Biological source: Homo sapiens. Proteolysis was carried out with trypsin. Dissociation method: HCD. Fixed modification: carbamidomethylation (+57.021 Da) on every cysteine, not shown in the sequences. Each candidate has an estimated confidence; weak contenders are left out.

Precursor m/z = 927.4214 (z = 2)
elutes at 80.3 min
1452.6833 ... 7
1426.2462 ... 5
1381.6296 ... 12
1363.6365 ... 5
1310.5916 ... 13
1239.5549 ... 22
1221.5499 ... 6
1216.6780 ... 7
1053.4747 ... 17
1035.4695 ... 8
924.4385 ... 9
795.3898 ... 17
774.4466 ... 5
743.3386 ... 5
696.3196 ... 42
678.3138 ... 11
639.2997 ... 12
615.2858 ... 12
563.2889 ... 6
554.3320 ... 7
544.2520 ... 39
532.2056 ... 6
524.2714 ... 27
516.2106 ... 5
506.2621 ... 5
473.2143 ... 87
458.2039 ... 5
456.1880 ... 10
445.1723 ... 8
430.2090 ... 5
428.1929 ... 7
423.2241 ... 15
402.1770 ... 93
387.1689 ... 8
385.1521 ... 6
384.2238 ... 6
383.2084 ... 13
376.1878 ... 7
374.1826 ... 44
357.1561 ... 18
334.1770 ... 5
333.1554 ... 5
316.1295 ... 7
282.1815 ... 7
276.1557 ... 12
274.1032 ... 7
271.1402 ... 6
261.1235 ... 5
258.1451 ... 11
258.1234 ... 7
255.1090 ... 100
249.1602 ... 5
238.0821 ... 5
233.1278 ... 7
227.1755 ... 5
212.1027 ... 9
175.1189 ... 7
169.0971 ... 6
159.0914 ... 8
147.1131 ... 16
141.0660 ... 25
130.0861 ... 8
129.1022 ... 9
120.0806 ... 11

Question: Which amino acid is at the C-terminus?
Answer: Lysine (K).

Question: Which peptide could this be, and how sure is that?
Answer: (+43.01)-PNFAAAWEEVGDTFEK - 99%

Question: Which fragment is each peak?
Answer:
120.0806  imm. F
129.1022  y1-H2O
130.0861  y1-NH3
141.0660  b1
147.1131  y1
159.0914  imm. W
238.0821  b2-NH3
255.1090  b2
258.1234  internal AW
258.1451  y2-H2O
274.1032  internal GDT
276.1557  y2
316.1295  internal WE
333.1554  internal NFA
374.1826  a3
385.1521  b3-NH3
387.1689  internal AWE
402.1770  b3
423.2241  y3
445.1723  internal WEE
456.1880  b4-NH3
458.2039  internal AAWE
473.2143  b4
506.2621  y4-H2O
516.2106  internal AWEE
524.2714  y4
544.2520  b5
615.2858  b6
639.2997  y5
678.3138  y6-H2O
696.3196  y6
795.3898  y7
924.4385  y8
1035.4695  y9-H2O
1053.4747  y9
1221.5499  y10-H2O
1239.5549  y10
1310.5916  y11
1381.6296  y12

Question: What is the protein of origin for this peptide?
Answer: Coatomer subunit gamma-2 (COPG2, Q9UBF2), residues 767 to 782.